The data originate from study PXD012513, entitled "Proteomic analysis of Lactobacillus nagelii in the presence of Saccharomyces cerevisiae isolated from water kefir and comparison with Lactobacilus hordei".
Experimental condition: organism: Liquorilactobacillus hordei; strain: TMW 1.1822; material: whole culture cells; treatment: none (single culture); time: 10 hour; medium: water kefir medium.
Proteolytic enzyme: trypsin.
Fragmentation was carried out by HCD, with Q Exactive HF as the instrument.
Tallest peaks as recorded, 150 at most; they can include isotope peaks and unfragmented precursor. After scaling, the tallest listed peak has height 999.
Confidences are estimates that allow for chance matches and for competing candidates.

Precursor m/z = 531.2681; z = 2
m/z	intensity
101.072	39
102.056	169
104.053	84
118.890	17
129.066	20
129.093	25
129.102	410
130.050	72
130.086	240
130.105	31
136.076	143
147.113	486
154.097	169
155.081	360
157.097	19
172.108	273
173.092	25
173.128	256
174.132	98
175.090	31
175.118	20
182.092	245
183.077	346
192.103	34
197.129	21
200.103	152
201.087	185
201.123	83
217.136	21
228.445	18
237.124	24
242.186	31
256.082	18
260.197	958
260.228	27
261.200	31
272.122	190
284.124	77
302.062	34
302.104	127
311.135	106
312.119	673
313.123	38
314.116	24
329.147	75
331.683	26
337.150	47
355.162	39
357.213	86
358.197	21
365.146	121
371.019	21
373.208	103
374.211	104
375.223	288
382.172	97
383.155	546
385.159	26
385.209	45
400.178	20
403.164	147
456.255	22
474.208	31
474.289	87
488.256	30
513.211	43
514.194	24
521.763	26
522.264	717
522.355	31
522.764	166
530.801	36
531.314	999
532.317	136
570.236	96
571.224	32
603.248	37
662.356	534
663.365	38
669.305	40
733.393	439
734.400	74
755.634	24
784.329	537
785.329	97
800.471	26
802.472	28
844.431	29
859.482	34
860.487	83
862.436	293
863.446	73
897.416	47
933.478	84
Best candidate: QAEAMGVDIK [0.99]
Modifications: none
Theoretical neutral mass: 1060.5223 Da
Explained intensity: 72%
Cleavages seen: 8 of 9
Protein match: PTS fructose transporter subunit IIC (BSQ49_00330, A0A3Q8CXR2)
Protein positions: 202-211
Measured neutral mass: 1060.522 Da
Marked peaks:
- y1, 147.113
- y2, 260.197
- y3, 375.223
- y4, 474.289
- y6, 662.356
- y6++, 331.683
- y7, 733.393
- y8, 862.436
- y9, 933.478
- b2, 200.103
- b3, 329.147
- b4, 400.178
- y1-H2O, 129.102
- y1-NH3, 130.086
- y2-H2O, 242.186
- y3-H2O, 357.213
- y3-NH3, 358.197
- y8-H2O, 844.431
- b2-H2O, 182.092
- b2-NH3, 183.077
- b3-H2O, 311.135
- b3-NH3, 312.119
- b4-H2O, 382.172
- b4-NH3, 383.155
- b5-H2O, 513.211
- b5-NH3, 514.194
- b6-H2O, 570.236
- b6-NH3, 571.224
- b7-H2O, 669.305
- b8-H2O, 784.329
- b9-H2O, 897.416
- a1, 101.072
- a2, 172.108
- p-H2O++, 522.264
- int GV, 157.097
- int AE-CO, 173.092
- int AE, 201.087
- int AEA, 272.122
- int GVDI, 385.209
- int AEAM, 403.164
- imm E, 102.056
- imm M, 104.053
- y1-H2O iso1, 130.105
- y2 iso1, 261.200
- b3-NH3 iso1, 313.123
- p-H2O++ iso1, 522.764
- y6 iso1, 663.365
- y7 iso1, 734.400
- b8-H2O iso1, 785.329
- y8 iso1, 863.446